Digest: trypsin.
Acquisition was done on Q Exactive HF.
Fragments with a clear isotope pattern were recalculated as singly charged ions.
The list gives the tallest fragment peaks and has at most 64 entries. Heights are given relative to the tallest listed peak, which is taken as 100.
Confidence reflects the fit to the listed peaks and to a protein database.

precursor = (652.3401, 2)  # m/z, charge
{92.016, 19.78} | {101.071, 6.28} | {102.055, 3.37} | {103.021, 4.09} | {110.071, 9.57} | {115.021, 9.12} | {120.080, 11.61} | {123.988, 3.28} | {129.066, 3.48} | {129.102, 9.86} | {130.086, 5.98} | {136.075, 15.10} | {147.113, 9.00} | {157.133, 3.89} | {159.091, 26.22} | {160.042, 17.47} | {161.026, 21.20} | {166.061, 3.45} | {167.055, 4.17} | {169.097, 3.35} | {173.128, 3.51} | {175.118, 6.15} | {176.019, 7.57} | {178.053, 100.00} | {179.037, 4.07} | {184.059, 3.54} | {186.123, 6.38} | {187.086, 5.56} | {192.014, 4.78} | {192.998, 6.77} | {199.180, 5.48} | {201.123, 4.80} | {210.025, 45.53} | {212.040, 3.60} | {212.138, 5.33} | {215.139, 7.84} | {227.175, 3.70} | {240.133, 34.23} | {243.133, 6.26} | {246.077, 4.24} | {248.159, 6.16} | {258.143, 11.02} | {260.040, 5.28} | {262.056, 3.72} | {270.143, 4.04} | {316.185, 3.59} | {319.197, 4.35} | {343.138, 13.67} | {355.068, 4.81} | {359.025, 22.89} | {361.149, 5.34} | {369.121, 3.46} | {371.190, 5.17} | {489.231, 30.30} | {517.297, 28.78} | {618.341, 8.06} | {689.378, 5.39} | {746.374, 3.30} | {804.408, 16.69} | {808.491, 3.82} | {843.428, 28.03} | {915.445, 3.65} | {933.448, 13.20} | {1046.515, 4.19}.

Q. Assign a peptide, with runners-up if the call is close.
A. GSILEDATPTATK, confident

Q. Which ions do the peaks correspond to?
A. 102.06 (Imm-E), 129.10 (y1-H2O), 130.09 (y1-NH3), 147.11 (y1), 240.13 (b3-H2O), 248.16 (y2), 258.14 (b3), 270.14 (ATP internal), 319.20 (y3), 371.19 (ATPT internal), 517.30 (y5), 618.34 (y6), 689.38 (y7), 804.41 (y8), 915.45 (y9-H2O), 933.45 (y9)

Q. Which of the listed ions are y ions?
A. y1, y2, y3, y5, y6, y7, y8 and y9.